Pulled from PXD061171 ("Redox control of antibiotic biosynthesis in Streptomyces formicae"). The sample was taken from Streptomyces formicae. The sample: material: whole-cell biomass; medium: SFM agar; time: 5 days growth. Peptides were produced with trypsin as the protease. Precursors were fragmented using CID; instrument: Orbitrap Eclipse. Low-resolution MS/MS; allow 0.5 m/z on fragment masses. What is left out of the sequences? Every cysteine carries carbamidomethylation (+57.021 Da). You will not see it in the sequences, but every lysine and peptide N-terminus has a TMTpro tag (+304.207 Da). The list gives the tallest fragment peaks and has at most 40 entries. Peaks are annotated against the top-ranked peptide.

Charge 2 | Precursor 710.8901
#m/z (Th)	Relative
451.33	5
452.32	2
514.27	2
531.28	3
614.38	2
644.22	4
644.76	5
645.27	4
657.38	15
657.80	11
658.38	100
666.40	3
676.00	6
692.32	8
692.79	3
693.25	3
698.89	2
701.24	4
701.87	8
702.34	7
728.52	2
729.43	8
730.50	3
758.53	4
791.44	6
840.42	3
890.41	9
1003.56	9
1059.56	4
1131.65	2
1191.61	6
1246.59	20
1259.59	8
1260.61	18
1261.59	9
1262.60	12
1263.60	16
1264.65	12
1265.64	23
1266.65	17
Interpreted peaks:
| m/z | ion |
|---|---|
| 514.27 | y4-17 |
| 531.28 | y4 |
| 692.32 | b5 |
| 701.87 | parent-18^2+ |
| 729.43 | y6 |
| 730.50 | y6 iso1 |
| 791.44 | b6 |
| 840.42 | y7-18 |
| 890.41 | b7 |
| 1003.56 | b8 |
| 1059.56 | y10 |
| 1131.65 | b9 |
| 1246.59 | b10 |
Possible identities:
1) GGSGEVVIQDR: almost certain
PTMs: only the fixed ones | Molecular formula: C53[13C]7H102N16[15N]2O21 | Monoisotopic mass: 1419.7642 Da | Precursor mass error: +1.0 ppm | Bonds covered: 7 of 10 | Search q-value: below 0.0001 | From protein: FHA domain-containing protein (KY5_2406c, A0A291Q7L5) | Stretches of unproven order: G2-E5